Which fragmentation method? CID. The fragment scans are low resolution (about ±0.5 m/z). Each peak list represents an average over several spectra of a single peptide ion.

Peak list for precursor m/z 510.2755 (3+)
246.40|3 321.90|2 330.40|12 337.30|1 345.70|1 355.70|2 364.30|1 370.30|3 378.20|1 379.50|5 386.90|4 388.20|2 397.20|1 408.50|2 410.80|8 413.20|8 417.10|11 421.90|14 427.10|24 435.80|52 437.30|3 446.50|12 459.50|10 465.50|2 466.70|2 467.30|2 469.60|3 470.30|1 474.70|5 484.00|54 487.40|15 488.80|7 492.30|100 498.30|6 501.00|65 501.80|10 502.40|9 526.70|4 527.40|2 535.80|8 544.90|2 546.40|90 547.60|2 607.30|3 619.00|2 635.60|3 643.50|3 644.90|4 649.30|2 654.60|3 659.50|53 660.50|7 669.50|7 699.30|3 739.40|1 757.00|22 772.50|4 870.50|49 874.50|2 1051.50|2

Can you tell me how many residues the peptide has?
Number of residues: 13.

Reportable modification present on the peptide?
No modification to report.

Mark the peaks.
388.20 -> y3+, 459.50 -> y4+, 546.40 -> y5+, 659.50 -> y6+, 330.40 -> y6++, 772.50 -> y7+, 386.90 -> y7++, 870.50 -> b7+, 435.80 -> b7++, 492.30 -> b8++, 535.80 -> b9++, 635.60 -> b11++, 427.10 -> b7-H2O++ or b7-NH3++, 547.60 -> y5+ isotope, 660.50 -> y6+ isotope

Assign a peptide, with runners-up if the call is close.
NHLYNDLISAQIK
Estimated probability: 99%

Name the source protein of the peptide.
SAGA complex/NuA4 acetyltransferase complex subunit Tra1 (tra1, Q9HFE8), residues 268 to 280.

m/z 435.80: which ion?
The peak at m/z 435.80 is the ion b7++, which here means the first 7 residues (NHLYNDL), charge 2+.